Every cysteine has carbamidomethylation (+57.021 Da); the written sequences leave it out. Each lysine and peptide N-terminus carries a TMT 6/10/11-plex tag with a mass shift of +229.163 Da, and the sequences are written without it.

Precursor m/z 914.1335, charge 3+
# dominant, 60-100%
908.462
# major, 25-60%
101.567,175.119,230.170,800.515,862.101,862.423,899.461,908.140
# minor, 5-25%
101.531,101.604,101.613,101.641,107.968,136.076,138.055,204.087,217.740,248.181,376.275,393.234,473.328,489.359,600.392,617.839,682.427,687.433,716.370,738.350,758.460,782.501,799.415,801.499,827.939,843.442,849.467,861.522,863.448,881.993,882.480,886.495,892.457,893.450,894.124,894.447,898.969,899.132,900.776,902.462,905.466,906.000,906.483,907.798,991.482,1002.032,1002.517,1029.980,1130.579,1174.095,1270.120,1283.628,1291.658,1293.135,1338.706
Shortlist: not identified

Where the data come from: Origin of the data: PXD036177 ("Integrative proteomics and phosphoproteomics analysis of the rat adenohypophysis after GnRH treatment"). Organism: Rattus norvegicus. Cleaved with trypsin. Measured on Q Exactive HF (HCD).